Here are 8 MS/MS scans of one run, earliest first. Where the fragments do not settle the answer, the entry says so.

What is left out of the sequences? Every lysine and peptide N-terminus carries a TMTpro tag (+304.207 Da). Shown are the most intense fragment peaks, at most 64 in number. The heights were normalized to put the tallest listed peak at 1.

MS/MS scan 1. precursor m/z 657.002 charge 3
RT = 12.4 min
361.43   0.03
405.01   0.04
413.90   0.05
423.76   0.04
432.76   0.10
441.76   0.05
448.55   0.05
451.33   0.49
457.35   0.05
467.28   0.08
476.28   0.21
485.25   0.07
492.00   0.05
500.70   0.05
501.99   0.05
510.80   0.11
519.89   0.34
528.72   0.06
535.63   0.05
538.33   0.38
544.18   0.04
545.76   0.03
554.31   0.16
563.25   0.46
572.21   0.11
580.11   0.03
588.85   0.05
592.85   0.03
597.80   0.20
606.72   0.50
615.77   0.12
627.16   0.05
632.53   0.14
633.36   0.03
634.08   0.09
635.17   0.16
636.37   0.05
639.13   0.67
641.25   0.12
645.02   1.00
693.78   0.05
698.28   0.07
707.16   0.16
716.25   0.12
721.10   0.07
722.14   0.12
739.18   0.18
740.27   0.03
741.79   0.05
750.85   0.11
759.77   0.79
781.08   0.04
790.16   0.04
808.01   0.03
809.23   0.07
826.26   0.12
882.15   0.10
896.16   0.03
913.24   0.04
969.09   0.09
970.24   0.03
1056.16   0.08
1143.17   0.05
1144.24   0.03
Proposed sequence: STSNSTSSSSSNSK
Estimated probability: 0.99
Ion assignments:
* 759.77 = b13^2
* 606.72 = b10-H2O^2
* 451.33 = y1
* 563.25 = b9-H2O^2
* 538.33 = y2
* 519.89 = b8-H2O^2
* 476.28 = b7-H2O^2
* 739.18 = y4
* 635.17 = y3-NH3
* 707.16 = b12-H2O^2
* 722.14 = y4-NH3
* 615.77 = b10^2
* 716.25 = b12^2
* 826.26 = y5
* 750.85 = b13-H2O^2
* 572.21 = b9^2
* 882.15 = b6
* 634.08 = y3-H2O
* 969.09 = b7
* 1056.16 = b8
* 809.23 = y5-NH3
* 485.25 = b7^2
* 528.72 = b8^2
* 500.70 = y7^2
* 544.18 = y8^2
* 913.24 = y6
* 580.11 = b3
* 740.27 = y4+i
* 970.24 = b7+i

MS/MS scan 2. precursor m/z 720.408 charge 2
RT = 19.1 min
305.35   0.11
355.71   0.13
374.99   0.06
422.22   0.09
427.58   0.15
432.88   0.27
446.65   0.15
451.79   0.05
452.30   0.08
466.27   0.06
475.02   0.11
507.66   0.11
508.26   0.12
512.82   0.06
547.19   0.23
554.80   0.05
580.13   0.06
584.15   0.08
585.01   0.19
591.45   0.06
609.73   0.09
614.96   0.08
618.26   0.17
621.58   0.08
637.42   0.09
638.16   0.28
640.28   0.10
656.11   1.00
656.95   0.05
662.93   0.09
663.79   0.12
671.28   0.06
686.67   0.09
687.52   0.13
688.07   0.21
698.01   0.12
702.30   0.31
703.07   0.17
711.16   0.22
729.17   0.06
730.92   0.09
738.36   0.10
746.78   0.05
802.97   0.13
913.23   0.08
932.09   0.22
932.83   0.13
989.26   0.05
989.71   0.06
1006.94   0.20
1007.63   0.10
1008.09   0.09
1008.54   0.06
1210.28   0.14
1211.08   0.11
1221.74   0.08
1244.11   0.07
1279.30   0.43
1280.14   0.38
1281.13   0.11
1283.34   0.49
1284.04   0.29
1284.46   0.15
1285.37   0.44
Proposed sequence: QGGANAEGK
Estimated probability: 0.65
Ion assignments:
* 432.88 = b1
* 547.19 = b3
* 711.16 = precursor-H2O^2
* 932.09 = b7
* 618.26 = b4
* 508.26 = y2

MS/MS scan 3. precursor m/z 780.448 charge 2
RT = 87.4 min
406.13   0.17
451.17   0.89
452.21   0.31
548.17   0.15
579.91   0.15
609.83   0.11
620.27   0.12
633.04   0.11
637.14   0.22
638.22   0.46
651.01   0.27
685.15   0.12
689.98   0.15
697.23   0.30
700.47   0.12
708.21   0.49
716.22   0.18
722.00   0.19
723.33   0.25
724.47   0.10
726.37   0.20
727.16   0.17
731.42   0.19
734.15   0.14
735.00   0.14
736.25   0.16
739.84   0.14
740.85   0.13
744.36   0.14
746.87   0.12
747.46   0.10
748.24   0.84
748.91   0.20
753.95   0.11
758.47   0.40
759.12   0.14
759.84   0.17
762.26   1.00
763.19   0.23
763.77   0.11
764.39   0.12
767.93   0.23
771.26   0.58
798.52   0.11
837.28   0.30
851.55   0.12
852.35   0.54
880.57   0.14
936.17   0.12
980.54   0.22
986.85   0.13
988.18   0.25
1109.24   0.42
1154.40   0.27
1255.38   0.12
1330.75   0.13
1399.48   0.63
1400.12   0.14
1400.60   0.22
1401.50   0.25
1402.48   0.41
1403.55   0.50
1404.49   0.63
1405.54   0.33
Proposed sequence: TGFIEQEK
Estimated probability: 0.95
Ion assignments:
* 451.17 = y1
* 771.26 = precursor-H2O^2
* 852.35 = b5
* 708.21 = y3
* 452.21 = y1+i
* 837.28 = y4
* 1154.40 = y7
* 723.33 = b4
* 406.13 = b1
* 724.47 = b4+i

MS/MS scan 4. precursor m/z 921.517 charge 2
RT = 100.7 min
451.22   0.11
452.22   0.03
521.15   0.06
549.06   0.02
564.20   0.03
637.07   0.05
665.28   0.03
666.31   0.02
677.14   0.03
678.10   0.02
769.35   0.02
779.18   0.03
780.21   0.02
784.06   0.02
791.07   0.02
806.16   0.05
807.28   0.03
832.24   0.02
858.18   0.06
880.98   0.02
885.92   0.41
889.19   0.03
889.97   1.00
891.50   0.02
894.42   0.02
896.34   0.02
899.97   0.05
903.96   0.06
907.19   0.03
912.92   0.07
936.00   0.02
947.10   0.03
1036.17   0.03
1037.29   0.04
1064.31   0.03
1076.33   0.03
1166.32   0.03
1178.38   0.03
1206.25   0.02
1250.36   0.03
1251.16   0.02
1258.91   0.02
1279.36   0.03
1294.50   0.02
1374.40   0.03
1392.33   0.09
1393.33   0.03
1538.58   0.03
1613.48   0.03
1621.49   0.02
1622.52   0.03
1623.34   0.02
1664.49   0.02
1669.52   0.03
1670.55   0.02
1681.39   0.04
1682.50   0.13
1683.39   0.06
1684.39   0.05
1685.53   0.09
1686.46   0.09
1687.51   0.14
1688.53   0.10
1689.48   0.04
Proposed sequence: PFQEEQNTLK
Estimated probability: 0.85
Ion assignments:
* 451.22 = y1
* 521.15 = a2
* 806.16 = b4
* 779.18 = y4
* 807.28 = b4+i
* 665.28 = y3
* 677.14 = b3
* 1374.40 = b9-NH3
* 564.20 = y2
* 452.22 = y1+i
* 889.19 = y5-H2O
* 780.21 = y4+i
* 549.06 = b2
* 666.31 = y3+i

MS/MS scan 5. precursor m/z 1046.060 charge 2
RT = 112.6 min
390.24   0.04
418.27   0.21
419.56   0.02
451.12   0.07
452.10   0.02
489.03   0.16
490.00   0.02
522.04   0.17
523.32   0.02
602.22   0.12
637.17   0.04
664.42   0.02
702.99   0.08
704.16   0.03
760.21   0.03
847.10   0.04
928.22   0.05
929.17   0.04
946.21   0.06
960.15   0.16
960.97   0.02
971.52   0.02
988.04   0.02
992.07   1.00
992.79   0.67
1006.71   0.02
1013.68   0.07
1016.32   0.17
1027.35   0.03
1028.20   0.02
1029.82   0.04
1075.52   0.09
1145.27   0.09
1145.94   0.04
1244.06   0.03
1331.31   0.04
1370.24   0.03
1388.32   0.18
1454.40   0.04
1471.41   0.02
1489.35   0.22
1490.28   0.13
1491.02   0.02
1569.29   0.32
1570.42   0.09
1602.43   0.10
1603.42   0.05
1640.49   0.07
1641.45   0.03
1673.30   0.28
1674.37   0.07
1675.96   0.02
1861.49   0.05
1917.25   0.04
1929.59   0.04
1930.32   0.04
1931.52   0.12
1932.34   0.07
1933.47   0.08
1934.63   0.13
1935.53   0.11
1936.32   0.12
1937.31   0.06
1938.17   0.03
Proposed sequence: IAITGSVESM(diox)EDAK
Estimated probability: 0.90
Ion assignments:
* 1569.29 = b12
* 1489.35 = y11
* 418.27 = b1
* 1388.32 = y10
* 522.04 = y2
* 1016.32 = y6
* 489.03 = b2
* 1490.28 = y11+i
* 602.22 = b3
* 1602.43 = y12
* 1075.52 = b8
* 1145.27 = y7
* 1570.42 = b12+i
* 451.12 = y1
* 1640.49 = b13
* 946.21 = b7
* 928.22 = b7-H2O
* 1603.42 = y12+i
* 1331.31 = y9
* 1454.40 = b11
* 847.10 = b6
* 637.17 = y3
* 760.21 = b5
* 1641.45 = b13+i
* 1370.24 = y10-H2O
* 452.10 = y1+i
* 1471.41 = y11-H2O
* 490.00 = b2+i

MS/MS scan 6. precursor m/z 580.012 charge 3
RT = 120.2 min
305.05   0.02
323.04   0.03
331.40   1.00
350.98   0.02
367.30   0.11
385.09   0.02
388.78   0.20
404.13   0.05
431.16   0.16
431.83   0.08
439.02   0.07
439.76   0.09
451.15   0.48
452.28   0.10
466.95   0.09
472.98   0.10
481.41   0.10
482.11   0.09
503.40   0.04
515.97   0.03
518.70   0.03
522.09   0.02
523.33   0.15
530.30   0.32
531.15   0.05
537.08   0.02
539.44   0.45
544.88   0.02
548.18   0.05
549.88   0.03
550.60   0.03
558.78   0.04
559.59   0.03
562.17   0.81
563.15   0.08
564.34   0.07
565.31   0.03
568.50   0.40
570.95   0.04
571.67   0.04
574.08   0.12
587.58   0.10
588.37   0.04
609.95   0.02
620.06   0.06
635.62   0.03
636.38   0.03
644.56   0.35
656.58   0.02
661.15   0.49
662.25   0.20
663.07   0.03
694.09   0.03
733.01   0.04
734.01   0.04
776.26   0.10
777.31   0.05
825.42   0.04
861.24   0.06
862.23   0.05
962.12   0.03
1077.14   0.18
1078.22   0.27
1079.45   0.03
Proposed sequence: VTDLQTDPLK
Estimated probability: 0.99
Ion assignments:
* 331.40 = y3^2
* 661.15 = y3
* 451.15 = y1
* 539.44 = b7^2
* 644.56 = b9^2
* 530.30 = b7-H2O^2
* 388.78 = y4^2
* 662.25 = y3+i
* 1077.14 = b7
* 431.16 = b5^2
* 574.08 = precursor-H2O^3
* 367.30 = b4^2
* 481.41 = b6^2
* 452.28 = y1+i
* 587.58 = b8^2
* 776.26 = y4
* 439.02 = y5^2
* 861.24 = b5
* 620.06 = b3
* 404.13 = b1
* 777.31 = y4+i

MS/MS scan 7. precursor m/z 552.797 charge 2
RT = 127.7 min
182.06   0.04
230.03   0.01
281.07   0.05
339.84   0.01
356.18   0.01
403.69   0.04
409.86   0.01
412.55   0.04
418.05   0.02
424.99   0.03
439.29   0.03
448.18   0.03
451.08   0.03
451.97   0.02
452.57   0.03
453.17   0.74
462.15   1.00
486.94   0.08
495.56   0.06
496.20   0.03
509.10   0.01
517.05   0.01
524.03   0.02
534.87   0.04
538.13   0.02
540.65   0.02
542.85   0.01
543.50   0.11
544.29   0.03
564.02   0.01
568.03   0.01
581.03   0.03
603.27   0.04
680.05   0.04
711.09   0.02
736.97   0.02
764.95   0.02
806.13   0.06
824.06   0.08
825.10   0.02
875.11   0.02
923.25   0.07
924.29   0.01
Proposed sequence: FEVGSVY
Estimated probability: 0.75
Ion assignments:
* 543.50 = precursor-H2O^2
* 824.06 = b5
* 923.25 = b6
* 806.13 = b5-H2O
* 281.07 = y2
* 182.06 = y1
* 680.05 = b3
* 424.99 = y4
* 581.03 = b2
* 825.10 = b5+i
* 924.29 = b6+i

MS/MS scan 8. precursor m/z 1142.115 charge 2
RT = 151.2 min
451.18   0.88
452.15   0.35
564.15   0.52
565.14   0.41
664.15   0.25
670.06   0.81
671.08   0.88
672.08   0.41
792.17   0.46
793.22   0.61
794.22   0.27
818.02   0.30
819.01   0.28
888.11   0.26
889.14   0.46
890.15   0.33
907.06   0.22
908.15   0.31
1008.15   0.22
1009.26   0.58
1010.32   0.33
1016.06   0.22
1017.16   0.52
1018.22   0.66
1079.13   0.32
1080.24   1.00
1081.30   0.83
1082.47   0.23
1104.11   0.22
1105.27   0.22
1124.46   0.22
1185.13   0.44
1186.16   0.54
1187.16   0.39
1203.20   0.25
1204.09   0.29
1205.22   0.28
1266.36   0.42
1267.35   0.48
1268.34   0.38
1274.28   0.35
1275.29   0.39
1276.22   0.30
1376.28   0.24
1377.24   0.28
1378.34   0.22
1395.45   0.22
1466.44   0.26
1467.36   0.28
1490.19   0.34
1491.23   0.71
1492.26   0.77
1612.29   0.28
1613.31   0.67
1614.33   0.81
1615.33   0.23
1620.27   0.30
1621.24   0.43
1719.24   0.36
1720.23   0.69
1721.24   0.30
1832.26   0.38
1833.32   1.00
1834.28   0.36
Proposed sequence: SYDFAQSVATDEVLK isolated at M+2
Estimated probability: 0.90
Alternatives: SYDFAQ(deam)SVATDEVLK isolated at M+1, 0.10
Ion assignments for the first candidate:
* 451.18 = y1
* 670.06 = b3
* 564.15 = y2
* 792.17 = y4
* 452.15 = y1+i
* 1079.13 = y7
* 888.11 = b5
* 1008.15 = y6
* 907.06 = y5
* 1016.06 = b6

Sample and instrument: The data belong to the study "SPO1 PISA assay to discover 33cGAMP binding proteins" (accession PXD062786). Taxonomy: Bacillus phage SPO1. Conditions of this sample: material: phage-infected cell lysate; extract: soluble protein after heat treatment (PISA); multiplexed conditions: buffer control, 3′3′-cGAMP 200 µM, 3′3′-cGG 200 µM; heat gradient 48–58 °C. Cleaved with trypsin. Spectra were recorded on Orbitrap Eclipse using CID fragmentation. Expect fragment mass errors of up to 0.5 m/z.